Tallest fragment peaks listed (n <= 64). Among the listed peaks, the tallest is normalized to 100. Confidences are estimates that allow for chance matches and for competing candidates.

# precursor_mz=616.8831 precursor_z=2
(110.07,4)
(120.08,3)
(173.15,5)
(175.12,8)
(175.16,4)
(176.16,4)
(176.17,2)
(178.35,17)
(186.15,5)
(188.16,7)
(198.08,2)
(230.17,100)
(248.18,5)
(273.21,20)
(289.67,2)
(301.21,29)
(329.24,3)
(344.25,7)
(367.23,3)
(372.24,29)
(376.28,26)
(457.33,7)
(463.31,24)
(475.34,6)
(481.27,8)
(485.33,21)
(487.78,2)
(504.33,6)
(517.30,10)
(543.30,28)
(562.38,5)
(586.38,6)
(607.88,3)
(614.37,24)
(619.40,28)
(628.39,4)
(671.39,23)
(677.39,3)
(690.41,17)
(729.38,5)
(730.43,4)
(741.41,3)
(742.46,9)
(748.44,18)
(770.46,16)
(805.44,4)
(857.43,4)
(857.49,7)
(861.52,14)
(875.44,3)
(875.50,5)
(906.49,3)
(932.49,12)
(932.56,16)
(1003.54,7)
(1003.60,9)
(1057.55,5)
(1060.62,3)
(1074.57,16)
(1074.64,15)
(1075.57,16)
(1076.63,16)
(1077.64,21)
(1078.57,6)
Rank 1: [TMT6plex]-AALEGVSK[TMT6plex] [99%]
Modified residues: a TMT 6/10/11-plex tag on the N-terminus and a TMT 6/10/11-plex tag on K8
Monoisotopic mass: 1231.7542 Da
Intensity explained: 58%
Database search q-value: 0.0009
Order not fixed by the main ion series: none
Annotation:
(110.07,4) = n/a
(120.08,3) = n/a
(173.15,5) = n/a
(175.12,8) = n/a
(175.16,4) = n/a
(176.16,4) = n/a
(176.17,2) = n/a
(178.35,17) = n/a
(186.15,5) = n/a
(188.16,7) = n/a
(198.08,2) = n/a
(230.17,100) = intact tag
(248.18,5) = n/a
(273.21,20) = a1
(289.67,2) = n/a
(301.21,29) = b1
(329.24,3) = n/a
(344.25,7) = a2
(367.23,3) = n/a
(372.24,29) = b2
(376.28,26) = y1
(457.33,7) = a3
(463.31,24) = y2
(475.34,6) = n/a
(481.27,8) = n/a
(485.33,21) = b3
(487.78,2) = n/a
(504.33,6) = n/a
(517.30,10) = n/a
(543.30,28) = n/a
(562.38,5) = y3
(586.38,6) = a4
(607.88,3) = precursor-H2O^2
(614.37,24) = b4
(619.40,28) = y4
(628.39,4) = n/a
(671.39,23) = b5
(677.39,3) = n/a
(690.41,17) = n/a
(729.38,5) = n/a
(730.43,4) = y5-H2O
(741.41,3) = n/a
(742.46,9) = a6
(748.44,18) = y5
(770.46,16) = b6
(805.44,4) = n/a
(857.43,4) = n/a
(857.49,7) = b7
(861.52,14) = y6
(875.44,3) = n/a
(875.50,5) = n/a
(906.49,3) = n/a
(932.49,12) = n/a
(932.56,16) = y7
(1003.54,7) = n/a
(1003.60,9) = n/a
(1057.55,5) = n/a
(1060.62,3) = n/a
(1074.57,16) = n/a
(1074.64,15) = n/a
(1075.57,16) = n/a
(1076.63,16) = n/a
(1077.64,21) = n/a
(1078.57,6) = n/a

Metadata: The study covers Homo sapiens and Mus musculus. The enzyme used for digestion was trypsin. These are HCD spectra acquired on LTQ Orbitrap.